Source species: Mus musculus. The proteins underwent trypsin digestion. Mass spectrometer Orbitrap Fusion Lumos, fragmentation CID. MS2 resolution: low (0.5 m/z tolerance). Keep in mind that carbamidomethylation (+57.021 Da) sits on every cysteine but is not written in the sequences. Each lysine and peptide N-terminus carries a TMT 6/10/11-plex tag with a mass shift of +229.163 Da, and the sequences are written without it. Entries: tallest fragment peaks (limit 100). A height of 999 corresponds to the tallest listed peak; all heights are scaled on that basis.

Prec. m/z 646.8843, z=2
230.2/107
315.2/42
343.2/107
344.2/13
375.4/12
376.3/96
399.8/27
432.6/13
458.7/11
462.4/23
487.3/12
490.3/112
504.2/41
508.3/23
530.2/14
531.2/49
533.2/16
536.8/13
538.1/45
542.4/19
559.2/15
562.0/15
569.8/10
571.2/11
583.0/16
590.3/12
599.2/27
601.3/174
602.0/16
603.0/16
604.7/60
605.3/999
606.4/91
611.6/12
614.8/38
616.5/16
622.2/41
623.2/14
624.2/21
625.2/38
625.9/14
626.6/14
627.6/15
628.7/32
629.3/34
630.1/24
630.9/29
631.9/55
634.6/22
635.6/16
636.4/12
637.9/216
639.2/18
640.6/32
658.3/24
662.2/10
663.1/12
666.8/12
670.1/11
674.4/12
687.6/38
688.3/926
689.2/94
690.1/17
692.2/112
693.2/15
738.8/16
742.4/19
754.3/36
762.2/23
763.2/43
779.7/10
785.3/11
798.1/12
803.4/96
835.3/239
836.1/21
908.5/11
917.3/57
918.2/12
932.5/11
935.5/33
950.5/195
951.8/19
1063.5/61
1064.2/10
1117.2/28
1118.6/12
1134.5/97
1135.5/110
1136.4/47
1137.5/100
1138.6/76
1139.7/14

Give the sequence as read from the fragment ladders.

Precursor m/z = 646.8843, charge = 2+, neutral mass = 1291.754 Da.

We read the y series from the C-terminus, starting from water plus a proton (19.018):
y1 376.3: +357.3 = K(+229.16)
y2 504.2: +127.9 = Q
y3 601.3: +97.1 = P
y4 688.3: +87.0 = S
y5 803.4: +115.1 = D
y6 950.5: +147.1 = F
Mass difference, last y ion to MH+: 342.3 = L/I with the terminal +229.16

b series read N-terminus first; origin at a proton (1.007):
b1 343.2: +342.2 = L/I with the terminal +229.16
b2 490.3: +147.1 = F
b3 605.3: +115.0 = D
b4 692.2: +86.9 = S
b6 917.3: +225.1 = a gap consistent with P + Q
Beyond the last b ion, up to the whole peptide (MH+, less water): 357.5 = K(+229.16)

Peptide matched to the spectrum: LFDSPQK, computed mass 1291.754 Da. The mass differences alone cannot distinguish L from I.

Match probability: 99%
Assignments:
315.2  a1+
343.2  b1+
376.3  y1+
462.4  a2+
490.3  b2+
504.2  y2+
601.3  y3+
605.3  b3+
606.4  b3+ iso1
637.9  precursor-H2O++
688.3  y4+
689.2  y4+ iso1
692.2  b4+
693.2  b4+ iso1
803.4  y5+
917.3  b6+
918.2  b6+ iso1
950.5  y6+